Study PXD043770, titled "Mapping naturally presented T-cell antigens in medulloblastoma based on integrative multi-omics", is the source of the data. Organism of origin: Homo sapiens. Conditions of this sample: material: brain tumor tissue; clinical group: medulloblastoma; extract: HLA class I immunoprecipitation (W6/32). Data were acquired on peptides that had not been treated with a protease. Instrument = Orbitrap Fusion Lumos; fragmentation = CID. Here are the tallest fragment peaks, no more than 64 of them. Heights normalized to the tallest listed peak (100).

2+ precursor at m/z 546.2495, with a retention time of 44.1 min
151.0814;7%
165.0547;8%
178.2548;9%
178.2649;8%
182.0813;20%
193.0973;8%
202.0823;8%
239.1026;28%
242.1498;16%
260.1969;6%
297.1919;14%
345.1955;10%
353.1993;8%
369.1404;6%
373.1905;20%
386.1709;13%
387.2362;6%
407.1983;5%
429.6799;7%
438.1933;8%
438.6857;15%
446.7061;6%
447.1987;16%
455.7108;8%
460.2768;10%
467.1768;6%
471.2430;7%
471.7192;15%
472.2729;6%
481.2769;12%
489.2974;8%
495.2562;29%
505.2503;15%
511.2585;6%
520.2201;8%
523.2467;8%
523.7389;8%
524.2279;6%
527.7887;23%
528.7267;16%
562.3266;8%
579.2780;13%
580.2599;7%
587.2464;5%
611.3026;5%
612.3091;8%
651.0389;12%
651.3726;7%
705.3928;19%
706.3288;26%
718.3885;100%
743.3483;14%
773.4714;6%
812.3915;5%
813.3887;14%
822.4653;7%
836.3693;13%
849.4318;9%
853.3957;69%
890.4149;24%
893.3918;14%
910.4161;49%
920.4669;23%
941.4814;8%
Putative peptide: SNFRSNFGY
Confidence: 99%
Other contenders: n/a
Modified residues: none
Calculated monoisotopic mass: 1090.4832 Da
Share of listed intensity explained: 36%
Bond coverage: 6 of 8
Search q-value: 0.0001
Source protein: Proteasome subunit alpha type-3 (PSMA3, P25788)
Location: 97-105
Residues whose order the peaks leave open: S1-N2, S5-N6
Explained peaks: 182.08 [y1]; 202.08 [b2]; 239.10 [y2]; 386.17 [y3]; 446.71 [b8-H2O++]; 447.20 [b8-NH3++]; 455.71 [b8++]; 505.25 [b4]; 587.25 [y5]; 706.33 [b6]; 743.35 [y6]; 836.37 [b7-NH3]; 853.40 [b7]; 890.41 [y7]; 893.39 [b8-NH3]; 910.42 [b8]
Probable co-eluting peptide: VAAMPRPVSY (2+), giving 242.15 [b3]; 373.19 [b4]; 718.39 [y6]; 822.47 [b8]; 849.43 [y7]; 920.47 [y8]